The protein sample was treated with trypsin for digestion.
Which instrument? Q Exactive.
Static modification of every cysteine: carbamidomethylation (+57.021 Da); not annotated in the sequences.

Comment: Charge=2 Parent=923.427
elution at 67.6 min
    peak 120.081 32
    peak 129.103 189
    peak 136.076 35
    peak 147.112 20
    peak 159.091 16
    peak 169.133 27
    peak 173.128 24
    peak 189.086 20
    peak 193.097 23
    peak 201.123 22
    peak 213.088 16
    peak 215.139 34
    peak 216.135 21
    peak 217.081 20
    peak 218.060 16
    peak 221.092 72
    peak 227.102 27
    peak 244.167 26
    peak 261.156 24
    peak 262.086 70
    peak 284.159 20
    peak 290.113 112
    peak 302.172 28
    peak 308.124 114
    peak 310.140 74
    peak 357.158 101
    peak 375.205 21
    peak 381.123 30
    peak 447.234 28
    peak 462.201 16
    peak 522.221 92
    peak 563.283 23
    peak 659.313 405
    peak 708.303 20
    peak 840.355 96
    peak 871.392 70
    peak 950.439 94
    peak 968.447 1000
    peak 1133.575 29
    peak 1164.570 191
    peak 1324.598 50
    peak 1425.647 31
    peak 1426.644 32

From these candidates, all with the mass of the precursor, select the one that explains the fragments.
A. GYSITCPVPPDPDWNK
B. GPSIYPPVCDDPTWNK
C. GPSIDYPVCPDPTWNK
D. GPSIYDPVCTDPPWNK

Choose A, GYSITCPVPPDPDWNK. Matches (b and y ions) = 11 for A, 3 for B, 3 for C and 3 for D.

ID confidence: almost certain, 99%
What each peak is:
- 129.103: y1-H2O
- 136.076: Imm-Y
- 147.112: y1
- 159.091: Imm-W
- 173.128: int SI-CO
- 193.097: a2
- 201.123: int SI
- 213.088: int PD
- 215.139: int IT
- 221.092: b2
- 261.156: y2
- 262.086: int TC
- 284.159: int SIT-H2O
- 290.113: b3-H2O
- 302.172: int SIT
- 308.124: b3
- 310.140: int PPD
- 357.158: int CPV
- 447.234: y3
- 462.201: int SITC
- 522.221: int PPDPD
- 659.313: y5
- 871.392: y7
- 950.439: y8-H2O
- 968.447: y8
- 1164.570: y10
- 1324.598: y11
- 1425.647: y12
- 1426.644: y12 iso1